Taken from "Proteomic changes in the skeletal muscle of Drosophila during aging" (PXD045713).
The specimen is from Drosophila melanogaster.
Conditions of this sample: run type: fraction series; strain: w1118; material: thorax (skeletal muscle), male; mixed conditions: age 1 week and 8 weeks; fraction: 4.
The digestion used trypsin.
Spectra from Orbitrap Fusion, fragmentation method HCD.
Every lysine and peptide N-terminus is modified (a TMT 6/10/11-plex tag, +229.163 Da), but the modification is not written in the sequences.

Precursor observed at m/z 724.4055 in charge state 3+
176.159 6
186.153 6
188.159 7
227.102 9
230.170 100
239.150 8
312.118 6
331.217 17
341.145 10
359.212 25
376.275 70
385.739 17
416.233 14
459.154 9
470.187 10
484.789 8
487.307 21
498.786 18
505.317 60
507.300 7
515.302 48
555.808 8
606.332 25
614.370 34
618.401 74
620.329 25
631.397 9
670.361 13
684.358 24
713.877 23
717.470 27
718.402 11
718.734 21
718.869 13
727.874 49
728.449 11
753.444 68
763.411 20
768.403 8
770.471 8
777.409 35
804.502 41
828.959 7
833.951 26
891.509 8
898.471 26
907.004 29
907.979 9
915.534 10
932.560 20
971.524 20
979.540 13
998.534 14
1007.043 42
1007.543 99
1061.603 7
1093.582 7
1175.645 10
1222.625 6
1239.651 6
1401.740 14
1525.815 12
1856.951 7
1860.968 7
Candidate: EGVVRPENEQSVLEK [0.99]
Mods: only the fixed ones
Elemental formula: C88[13C]8H161N23[15N]2O31
Precursor mass error: -2.4 ppm
Bond coverage: 13 of 14
Protein: Probable cytochrome P450 12a4, mitochondrial (Cyp12a4, Q9VE00)
Position in protein: 300-314
Species: Drosophila melanogaster
Observed mass: 2170.195 Da
Residues whose order the peaks leave open: P6-E7
Matched peaks: whole tag (230.17); y3 (618.40); y1 (376.28); b5-NH3 (753.44); y2 (505.32); b11++ (727.87); b3 (515.30); y5 (804.50); b12++ (777.41); b4 (614.37); y14++ (907.00); y4 (717.47); b13++ (833.95); b14++ (898.47); b9++ (620.33); b1 (359.21); b10++ (684.36); a3 (487.31); precursor-NH3+++ (718.73); y6 (932.56); b7++ (498.79); a1 (331.22); b5++ (385.74); y10 (1401.74); b2 (416.23); b7-NH3 (979.54); b11-H2O++ (718.87); precursor-H2O+++ (718.40); int. PENE (470.19); int. PEN (341.15); y6-NH3 (915.53); y8 (1175.65); int. PE (227.10); b12-H2O++ (768.40); b8++ (555.81); b5 (770.47); y7 (1061.60); y12++ (828.96); b8-NH3 (1093.58); b9-NH3 (1222.63); b9 (1239.65)